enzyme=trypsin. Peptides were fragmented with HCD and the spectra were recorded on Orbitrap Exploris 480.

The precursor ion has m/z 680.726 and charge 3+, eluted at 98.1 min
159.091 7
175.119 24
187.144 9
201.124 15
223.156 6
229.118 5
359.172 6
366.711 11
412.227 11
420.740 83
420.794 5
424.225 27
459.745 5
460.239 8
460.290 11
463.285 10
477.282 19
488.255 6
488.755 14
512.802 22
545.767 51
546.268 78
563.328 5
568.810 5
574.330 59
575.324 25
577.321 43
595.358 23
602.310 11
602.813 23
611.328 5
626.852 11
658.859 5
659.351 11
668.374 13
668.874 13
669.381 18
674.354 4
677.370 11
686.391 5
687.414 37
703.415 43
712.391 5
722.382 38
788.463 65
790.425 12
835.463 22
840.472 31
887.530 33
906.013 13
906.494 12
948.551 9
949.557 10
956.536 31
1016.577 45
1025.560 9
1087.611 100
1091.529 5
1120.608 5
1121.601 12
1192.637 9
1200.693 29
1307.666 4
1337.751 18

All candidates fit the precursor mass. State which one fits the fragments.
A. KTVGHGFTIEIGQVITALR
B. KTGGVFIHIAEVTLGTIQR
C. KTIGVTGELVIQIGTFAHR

Result: B, KTGGVFIHIAEVTLGTIQR.

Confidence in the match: very strong, 99%
Fragment matches: 175.119 (y(1) +R); 574.330 (y(5)); 687.414 (y(6) +L); 788.463 (y(7) +T); 887.530 (y(8) +V); 1016.577 (y(9) +E); 1087.611 (y(10) +A); 1200.693 (y(11) +I); 1337.751 (y(12) +H); 669.381 (y(12)^2+); 906.013 (y(17)^2+); 956.536 (y(18)^2+ +T); 703.415 (b(7)); 840.472 (b(8) +H); 420.740 (b(8)^2+); 477.282 (b(9)^2+ +I); 512.802 (b(10)^2+ +A); 577.321 (b(11)^2+ +E); 626.852 (b(12)^2+ +V); 686.391 (b(7)-NH3); 412.227 (b(8)-NH3^2+); 568.810 (b(11)-NH3^2+); 668.374 (b(13)-H2O^2+); 201.124 (internal-VT); 229.118 (internal-EV); 668.874 (b(13)-H2O^2+ isotope)
Probable second peptide in the scan: DRPILHDAGDLLFDALTR, 3+, precursor 680.03. Ions: 460.290 (y(4)); 595.358 (b(5)); 722.382 (y(6)); 835.463 (y(7)); 948.551 (y(8))